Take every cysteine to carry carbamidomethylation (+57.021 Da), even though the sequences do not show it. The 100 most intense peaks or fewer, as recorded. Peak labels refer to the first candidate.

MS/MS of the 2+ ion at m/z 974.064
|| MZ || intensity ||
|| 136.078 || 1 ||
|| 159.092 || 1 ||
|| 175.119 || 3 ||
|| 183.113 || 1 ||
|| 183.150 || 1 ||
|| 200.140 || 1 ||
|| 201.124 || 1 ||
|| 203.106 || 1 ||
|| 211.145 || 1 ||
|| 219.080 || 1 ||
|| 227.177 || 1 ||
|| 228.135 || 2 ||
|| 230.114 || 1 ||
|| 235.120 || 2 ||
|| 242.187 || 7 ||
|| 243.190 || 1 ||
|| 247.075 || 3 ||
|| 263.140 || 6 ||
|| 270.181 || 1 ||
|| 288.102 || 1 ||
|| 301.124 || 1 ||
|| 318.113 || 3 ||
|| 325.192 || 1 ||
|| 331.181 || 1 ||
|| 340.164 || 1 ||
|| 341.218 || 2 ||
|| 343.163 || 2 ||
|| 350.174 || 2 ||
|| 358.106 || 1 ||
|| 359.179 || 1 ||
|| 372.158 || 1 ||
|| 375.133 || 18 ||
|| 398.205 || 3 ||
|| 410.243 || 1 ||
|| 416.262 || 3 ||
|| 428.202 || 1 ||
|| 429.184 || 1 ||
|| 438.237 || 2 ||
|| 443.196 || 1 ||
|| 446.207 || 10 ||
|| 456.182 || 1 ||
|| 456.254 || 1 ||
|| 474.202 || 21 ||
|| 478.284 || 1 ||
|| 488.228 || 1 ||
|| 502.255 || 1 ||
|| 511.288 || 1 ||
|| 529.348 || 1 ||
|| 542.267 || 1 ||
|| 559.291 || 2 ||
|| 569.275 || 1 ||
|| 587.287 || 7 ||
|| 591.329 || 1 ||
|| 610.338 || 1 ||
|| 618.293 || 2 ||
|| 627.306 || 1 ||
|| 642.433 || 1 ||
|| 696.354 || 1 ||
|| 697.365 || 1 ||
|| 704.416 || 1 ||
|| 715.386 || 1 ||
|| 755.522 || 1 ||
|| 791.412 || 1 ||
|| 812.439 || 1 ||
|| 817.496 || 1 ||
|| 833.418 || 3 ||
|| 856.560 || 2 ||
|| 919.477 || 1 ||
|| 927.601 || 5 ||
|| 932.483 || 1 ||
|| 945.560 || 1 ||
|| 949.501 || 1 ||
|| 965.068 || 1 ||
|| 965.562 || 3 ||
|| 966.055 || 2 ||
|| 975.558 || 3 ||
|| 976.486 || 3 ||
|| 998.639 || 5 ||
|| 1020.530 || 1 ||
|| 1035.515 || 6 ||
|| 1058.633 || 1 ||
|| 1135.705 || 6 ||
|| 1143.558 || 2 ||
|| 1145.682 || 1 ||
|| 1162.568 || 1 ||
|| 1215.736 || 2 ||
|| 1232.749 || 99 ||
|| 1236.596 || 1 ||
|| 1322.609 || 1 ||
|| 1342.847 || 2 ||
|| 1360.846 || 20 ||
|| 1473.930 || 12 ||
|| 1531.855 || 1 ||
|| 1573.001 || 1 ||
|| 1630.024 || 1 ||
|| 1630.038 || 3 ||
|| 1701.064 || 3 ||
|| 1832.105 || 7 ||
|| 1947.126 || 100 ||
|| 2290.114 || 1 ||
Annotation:
175.119 → y_1
219.080 → a_2
227.177 → int. LL
228.135 → int. AGV
235.120 → int. PH
242.187 → int. LK
243.190 → int. LK M+1
247.075 → b_2
270.181 → int. GVL
318.113 → b_3
341.218 → int. AGVL
375.133 → b_4
416.262 → y_4
446.207 → a_5
474.202 → b_5
502.255 → b_10-NH3++
529.348 → y_5
559.291 → a_6
569.275 → b_6-H2O
587.287 → b_6
591.329 → int. PHAATL
642.433 → y_6
697.365 → b_7-H2O
715.386 → b_7
755.522 → y_7
812.439 → b_8
856.560 → y_8
927.601 → y_9
949.501 → b_9
965.068 → precursor-H2O++
965.562 → precursor-NH3++
966.055 → precursor-NH3++ M+1
998.639 → y_10
1020.530 → b_10
1135.705 → y_11
1215.736 → y_12-NH3
1232.749 → y_12
1342.847 → y_13-H2O
1360.846 → y_13
1473.930 → y_14
1531.855 → b_15
1573.001 → y_15
1630.038 → y_16
1701.064 → y_17
1832.105 → y_18
1947.126 → precursor
Candidate: DMAGVLKPHAATLLIGAIR
Posterior probability: 0.99
PTMs: none
Molecular formula: C87H151N25O23S
Share of listed intensity explained: 83%
Source protein: Pyruvate carboxylase (SMACR_05967, A0A8S8ZUM7)
Protein positions: 714-732
Neutral mass: 1946.113 Da

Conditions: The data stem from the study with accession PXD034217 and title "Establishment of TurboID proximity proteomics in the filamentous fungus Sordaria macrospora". In terms of species, the sample is from Sordaria macrospora. Proteolytic enzyme: trypsin. Instrument of acquisition: Q Exactive HF. The peak lists were processed by MaxQuant, which moves fragments of known charge to their 1+ m/z.